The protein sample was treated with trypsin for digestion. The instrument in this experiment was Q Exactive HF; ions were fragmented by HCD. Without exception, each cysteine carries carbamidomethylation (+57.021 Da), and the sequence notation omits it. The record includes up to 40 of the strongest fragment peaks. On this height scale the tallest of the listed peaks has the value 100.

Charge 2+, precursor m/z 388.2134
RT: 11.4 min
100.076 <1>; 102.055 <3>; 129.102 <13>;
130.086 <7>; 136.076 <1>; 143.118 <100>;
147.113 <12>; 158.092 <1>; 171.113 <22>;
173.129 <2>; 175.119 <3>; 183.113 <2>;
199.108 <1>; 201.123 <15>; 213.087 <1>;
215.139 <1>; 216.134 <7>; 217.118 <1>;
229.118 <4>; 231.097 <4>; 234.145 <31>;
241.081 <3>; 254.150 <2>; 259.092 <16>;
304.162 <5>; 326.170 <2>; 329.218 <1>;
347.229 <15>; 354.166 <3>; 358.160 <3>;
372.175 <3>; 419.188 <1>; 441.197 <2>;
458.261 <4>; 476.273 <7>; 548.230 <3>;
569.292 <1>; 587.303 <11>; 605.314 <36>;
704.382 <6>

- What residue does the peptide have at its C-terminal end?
  K = lysine.

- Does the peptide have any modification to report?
  No, there is none to report.

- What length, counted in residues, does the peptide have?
  7 amino acid residues.

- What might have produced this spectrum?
  AVEELSK [99%]

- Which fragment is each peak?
  y1 147.113, y2 234.145, y3 347.229, y4 476.273, y5 605.314, y6 704.382, b2 171.113, y1-H2O 129.102, y1-NH3 130.086, y2-H2O 216.134, y2-NH3 217.118, y3-H2O 329.218, y4-H2O 458.261, y5-H2O 587.303, a2 143.118, int LS-CO 173.129, int LS-H2O 183.113, int LS 201.123, int VE 229.118, int EE-CO 231.097, int EE-H2O 241.081, int EE 259.092, int EEL-H2O 354.166, int VEE 358.160, int EEL 372.175, E immonium 102.055

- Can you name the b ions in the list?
  b2.

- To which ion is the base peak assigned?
  Ion: a2. m/z: 143.118. Corresponds to the first 2 residues (AV), charge 1+, minus CO.

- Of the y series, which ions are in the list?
  y1, y2, y3, y4, y5 and y6.

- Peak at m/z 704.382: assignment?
  The ion at m/z 704.382 is y6, corresponding to the last 6 residues (VEELSK), charge 1+.